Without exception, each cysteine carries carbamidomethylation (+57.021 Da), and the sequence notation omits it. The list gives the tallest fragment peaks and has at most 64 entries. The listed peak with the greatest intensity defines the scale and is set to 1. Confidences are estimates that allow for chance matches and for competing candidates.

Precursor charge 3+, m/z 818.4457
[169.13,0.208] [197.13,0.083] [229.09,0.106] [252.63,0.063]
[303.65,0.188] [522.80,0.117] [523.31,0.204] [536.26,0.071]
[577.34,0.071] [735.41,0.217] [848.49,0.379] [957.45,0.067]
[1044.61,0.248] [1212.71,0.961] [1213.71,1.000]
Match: WTLEEAINNAVPAPVISAALFAR
Confidence in the match: strong, 90%
Modifications: none | Elemental formula: C113H177N29O32 | Calculated mass: 2452.3114 Da | Share of listed intensity explained: 87% | Cleavages seen: 6 of 22 | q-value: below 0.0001 | Protein: 6-phosphogluconate dehydrogenase-like protein (RAM_00015, A0A9R0NQ06) | Residues: 242-264
Peak labels: 169.13 (VP-CO internal); 197.13 (VP internal); 229.09 (NN internal); 522.80 (y10^2); 577.34 (y5); 735.41 (y7); 848.49 (y8); 957.45 (b8); 1044.61 (y10); 1212.71 (y12); 1213.71 (y12 iso1)

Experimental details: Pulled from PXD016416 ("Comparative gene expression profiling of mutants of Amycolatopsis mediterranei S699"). This one is from Amycolatopsis mediterranei S699. The sample: material: cells. The protein sample was treated with trypsin for digestion. MS used: Q Exactive.